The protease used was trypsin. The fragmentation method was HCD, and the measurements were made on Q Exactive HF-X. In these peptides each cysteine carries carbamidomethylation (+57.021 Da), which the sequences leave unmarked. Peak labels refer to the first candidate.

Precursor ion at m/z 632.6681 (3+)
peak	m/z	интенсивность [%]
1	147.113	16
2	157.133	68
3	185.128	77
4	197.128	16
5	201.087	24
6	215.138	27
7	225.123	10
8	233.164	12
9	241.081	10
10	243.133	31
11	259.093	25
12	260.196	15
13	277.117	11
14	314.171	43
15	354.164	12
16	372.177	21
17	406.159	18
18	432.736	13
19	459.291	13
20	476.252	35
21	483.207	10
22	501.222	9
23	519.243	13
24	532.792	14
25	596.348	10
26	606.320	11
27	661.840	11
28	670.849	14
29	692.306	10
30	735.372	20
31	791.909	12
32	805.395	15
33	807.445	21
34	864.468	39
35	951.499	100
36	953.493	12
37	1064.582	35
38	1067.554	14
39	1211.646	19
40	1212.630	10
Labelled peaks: y1 = 147.113; a2 = 157.133; b2 = 185.128; AE internal = 201.087; EL-CO internal = 215.138; EL-H2O internal = 225.123; EE-H2O internal = 241.081; EL internal = 243.133; EE internal = 259.093; y2 = 260.196; EF internal = 277.117; b3 = 314.171; ELE-H2O internal = 354.164; ELE internal = 372.177; EEF internal = 406.159; y8²⁺ = 432.736; y4 = 459.291; y9²⁺ = 476.252; LEEF internal = 519.243; y10²⁺ = 532.792; y5 = 596.348; y12-H2O²⁺ = 661.840; y12²⁺ = 670.849; y13²⁺ = 735.372; y14²⁺ = 791.909; y7 = 807.445; y8 = 864.468; y9 = 951.499; y10 = 1064.582; y11 = 1211.646
Putative peptide: LAELEEFISGPNHAQIK (confidence 0.99)
PTMs: none | Chemical formula: C85H134N22O27 | Calculated mass: 1894.9789 Da | Stretches of unproven order: L1-A2, P11-N12, A14-Q15